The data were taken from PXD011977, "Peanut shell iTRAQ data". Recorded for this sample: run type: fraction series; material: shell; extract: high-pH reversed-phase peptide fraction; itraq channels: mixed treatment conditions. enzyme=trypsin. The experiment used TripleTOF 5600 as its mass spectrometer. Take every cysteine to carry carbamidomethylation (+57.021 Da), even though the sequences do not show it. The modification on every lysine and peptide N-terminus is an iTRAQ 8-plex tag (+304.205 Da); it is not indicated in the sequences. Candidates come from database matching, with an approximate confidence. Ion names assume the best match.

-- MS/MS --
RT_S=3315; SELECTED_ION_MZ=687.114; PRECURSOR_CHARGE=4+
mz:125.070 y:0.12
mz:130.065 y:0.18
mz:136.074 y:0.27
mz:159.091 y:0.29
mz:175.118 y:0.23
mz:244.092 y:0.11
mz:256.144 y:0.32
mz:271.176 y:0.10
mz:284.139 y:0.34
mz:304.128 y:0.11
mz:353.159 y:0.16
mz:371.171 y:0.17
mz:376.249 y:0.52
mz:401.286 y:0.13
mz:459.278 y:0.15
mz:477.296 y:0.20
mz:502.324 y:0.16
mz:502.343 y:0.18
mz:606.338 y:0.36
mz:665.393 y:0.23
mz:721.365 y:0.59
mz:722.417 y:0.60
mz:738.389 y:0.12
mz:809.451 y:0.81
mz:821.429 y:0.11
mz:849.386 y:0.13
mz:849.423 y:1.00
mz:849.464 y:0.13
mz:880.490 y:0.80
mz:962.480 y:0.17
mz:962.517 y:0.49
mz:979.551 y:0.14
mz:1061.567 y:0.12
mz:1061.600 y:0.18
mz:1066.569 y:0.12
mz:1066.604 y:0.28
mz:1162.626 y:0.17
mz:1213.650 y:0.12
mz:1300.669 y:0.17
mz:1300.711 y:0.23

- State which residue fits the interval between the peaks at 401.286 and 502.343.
  The match is threonine (T): gap 101.057, residue mass 101.048.

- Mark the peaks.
  y1 at 175.118 | y3 at 401.286 | y4 at 502.343 | y5 at 665.393 | y6 at 722.417 | y7 at 809.451 | y8 at 880.490 | y9 at 979.551 | y10 at 1066.604 | y11 at 1213.650 | y12 at 1300.669 | b1 at 376.249 | b2 at 477.296 | b3 at 606.338 | b4 at 721.365 | b5 at 849.423 | b6 at 962.517 | b7 at 1061.567 | b8 at 1162.626 | y2-NH3 at 271.176 | b2-H2O at 459.278 | a5 at 821.429 | internal DQ at 244.092 | internal PW-CO at 256.144 | internal PW at 284.139 | internal PWS-H2O at 353.159 | internal PWS at 371.171 | Y immonium at 136.074 | W immonium at 159.091

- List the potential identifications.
  ATEDQLVTPWSFSVASGYTLLR
Estimated probability: 0.99
Other candidates: none found

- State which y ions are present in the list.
  y1, y3, y4, y5, y6, y7, y8, y9, y10, y11 and y12.

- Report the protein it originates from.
  Malic enzyme (Ahy_A05g023259, A0A445D2W2), residues 36 to 57.

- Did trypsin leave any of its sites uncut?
  Count: 0.